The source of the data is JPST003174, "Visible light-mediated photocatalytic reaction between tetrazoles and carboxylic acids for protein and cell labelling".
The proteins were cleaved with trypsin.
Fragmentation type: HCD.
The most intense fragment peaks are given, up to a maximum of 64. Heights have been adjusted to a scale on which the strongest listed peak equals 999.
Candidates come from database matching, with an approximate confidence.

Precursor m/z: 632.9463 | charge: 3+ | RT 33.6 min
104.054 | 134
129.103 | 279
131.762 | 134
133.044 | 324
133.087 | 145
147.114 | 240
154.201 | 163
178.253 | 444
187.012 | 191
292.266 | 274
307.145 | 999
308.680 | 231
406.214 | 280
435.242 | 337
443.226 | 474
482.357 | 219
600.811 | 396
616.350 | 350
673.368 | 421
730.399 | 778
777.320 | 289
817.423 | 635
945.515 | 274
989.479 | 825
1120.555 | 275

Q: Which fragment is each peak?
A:
y1 +K	147.114
y2 +C(+57.02)	307.145
y3 +V	406.214
y5 +PL	616.350
y5++	308.680
y6 +G	673.368
y7 +G	730.399
y8 +S	817.423
y10 +GD	989.479
b6	443.226
b9 +SSC(+57.02)	777.320
y1-H2O	129.103
imm M	104.054
imm C(cam)	133.044

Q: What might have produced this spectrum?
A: AGASGVSSC(+57.02)MGDSGGPLVC(+57.02)K
Conf.: 99%

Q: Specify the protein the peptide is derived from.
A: Chymotrypsinogen A (P00766, Bos taurus), residues 183 to 202; the same sequence is also encoded elsewhere (other genes: 1).

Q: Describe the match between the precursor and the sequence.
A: The calculated m/z comes out at 632.9465, for an error of -0.3 ppm.

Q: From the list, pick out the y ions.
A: y1, y2, y3, y5, y6, y7, y8 and y10.

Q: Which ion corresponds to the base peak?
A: The peak at m/z 307.145 is assigned to y2, which represents the last 2 residues (CK), charge 1+.